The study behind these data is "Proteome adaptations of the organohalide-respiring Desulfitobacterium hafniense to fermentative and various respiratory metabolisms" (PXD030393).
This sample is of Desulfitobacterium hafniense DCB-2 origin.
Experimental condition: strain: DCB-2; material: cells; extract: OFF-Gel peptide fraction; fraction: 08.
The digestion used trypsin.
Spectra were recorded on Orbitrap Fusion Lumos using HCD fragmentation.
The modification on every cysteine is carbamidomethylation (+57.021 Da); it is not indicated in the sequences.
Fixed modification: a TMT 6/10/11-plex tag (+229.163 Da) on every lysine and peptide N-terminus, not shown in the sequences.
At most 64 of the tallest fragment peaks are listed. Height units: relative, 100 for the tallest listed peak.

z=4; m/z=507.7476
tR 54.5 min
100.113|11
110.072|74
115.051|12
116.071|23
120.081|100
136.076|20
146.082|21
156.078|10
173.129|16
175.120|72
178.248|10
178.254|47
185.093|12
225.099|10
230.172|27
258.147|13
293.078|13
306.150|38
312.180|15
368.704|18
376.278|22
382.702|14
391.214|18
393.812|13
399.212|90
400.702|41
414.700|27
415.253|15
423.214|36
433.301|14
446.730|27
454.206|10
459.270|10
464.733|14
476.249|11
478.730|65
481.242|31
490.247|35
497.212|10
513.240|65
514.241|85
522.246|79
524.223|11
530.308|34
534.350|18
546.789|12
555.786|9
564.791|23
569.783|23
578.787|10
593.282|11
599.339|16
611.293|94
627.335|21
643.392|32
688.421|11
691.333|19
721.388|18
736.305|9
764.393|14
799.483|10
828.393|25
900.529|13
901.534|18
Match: GQM[Oxidation]EHQSLFNPDSHR, 0.99
PTMs: oxidation on M3
Elemental formula: C82[13C]4H131N26[15N]O28S
Bonds covered: 11 of 14
Protein match: DNA repair protein RecN (Dhaf_3483, B8FQ40)
Organism: Desulfitobacterium hafniense
Measured neutral mass: 2026.961 Da
Peak identities:
100.113|11 unknown
110.072|74 imm(H)
115.051|12 unknown
116.071|23 unknown
120.081|100 imm(F)
136.076|20 unknown
146.082|21 unknown
156.078|10 unknown
173.129|16 unknown
175.120|72 y(1)
178.248|10 unknown
178.254|47 unknown
185.093|12 unknown
225.099|10 int(SH)
230.172|27 intact tag
258.147|13 unknown
293.078|13 unknown
306.150|38 y(5) 2+
312.180|15 y(2)
368.704|18 unknown
376.278|22 unknown
382.702|14 unknown
391.214|18 unknown
393.812|13 unknown
399.212|90 y(3)
400.702|41 unknown
414.700|27 b(5) 2+
415.253|15 b(2)
423.214|36 unknown
433.301|14 unknown
446.730|27 unknown
454.206|10 unknown
459.270|10 unknown
464.733|14 unknown
476.249|11 unknown
478.730|65 b(6) 2+
481.242|31 unknown
490.247|35 unknown
497.212|10 y(4)-NH3
513.240|65 b(7)-H2O 2+
514.241|85 y(4)
522.246|79 b(7) 2+
524.223|11 unknown
530.308|34 unknown
534.350|18 unknown
546.789|12 unknown
555.786|9 unknown
564.791|23 unknown
569.783|23 b(8)-H2O 2+
578.787|10 b(8) 2+
593.282|11 y(5)-H2O
599.339|16 unknown
611.293|94 y(5)
627.335|21 b(4)-CH4SO
643.392|32 unknown
688.421|11 unknown
691.333|19 b(4)
721.388|18 unknown
736.305|9 unknown
764.393|14 b(5)-CH4SO
799.483|10 unknown
828.393|25 b(5)
900.529|13 unknown
901.534|18 unknown